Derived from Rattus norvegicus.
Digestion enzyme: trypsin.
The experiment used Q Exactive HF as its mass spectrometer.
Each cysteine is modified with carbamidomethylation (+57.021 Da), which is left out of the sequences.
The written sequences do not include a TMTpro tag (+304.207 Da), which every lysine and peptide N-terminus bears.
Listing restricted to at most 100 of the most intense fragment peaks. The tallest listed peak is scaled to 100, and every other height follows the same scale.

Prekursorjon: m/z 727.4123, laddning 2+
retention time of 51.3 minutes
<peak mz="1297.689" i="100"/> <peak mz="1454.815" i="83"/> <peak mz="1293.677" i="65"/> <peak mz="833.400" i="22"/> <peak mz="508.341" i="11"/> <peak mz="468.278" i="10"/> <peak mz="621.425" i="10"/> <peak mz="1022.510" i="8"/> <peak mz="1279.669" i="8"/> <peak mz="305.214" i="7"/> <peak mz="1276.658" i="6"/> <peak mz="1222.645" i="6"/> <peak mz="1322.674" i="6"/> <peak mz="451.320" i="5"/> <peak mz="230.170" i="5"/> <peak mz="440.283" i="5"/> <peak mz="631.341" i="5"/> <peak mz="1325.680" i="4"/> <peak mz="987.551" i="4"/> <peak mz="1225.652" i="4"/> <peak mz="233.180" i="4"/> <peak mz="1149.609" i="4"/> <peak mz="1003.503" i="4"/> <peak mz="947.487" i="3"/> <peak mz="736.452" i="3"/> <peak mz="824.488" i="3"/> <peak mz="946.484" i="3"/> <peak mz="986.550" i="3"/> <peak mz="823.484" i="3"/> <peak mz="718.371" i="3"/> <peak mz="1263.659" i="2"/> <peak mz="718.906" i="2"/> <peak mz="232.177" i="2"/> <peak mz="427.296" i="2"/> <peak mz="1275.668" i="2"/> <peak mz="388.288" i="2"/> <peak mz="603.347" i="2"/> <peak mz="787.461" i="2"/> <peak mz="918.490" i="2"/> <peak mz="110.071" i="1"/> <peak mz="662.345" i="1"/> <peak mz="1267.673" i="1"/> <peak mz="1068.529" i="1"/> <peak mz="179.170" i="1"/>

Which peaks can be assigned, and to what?
305.21: cleaved tag, 440.28: a1, 451.32: y1, 468.28: b1, 508.34: y2, 603.35: a2, 621.43: y3, 631.34: b2, 718.37: b3, 718.91: precursor-NH3++, 736.45: y4, 823.48: y5, 833.40: b4, 918.49: a5, 946.48: b5, 947.49: b5 isotope, 986.55: y6, 1003.50: b6

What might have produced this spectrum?
YYSDIGK
Chance of being right: 99%

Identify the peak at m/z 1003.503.
m/z 1003.503: b6, the first 6 residues (YYSDIG), charge 1+.

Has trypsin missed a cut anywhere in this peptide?
No missed sites.

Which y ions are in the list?
y1, y2, y3, y4, y5 and y6.

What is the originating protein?
Plexin-A4 (Plxna4, D3ZES7), residues 1813 to 1819 (shared; other genes: 1).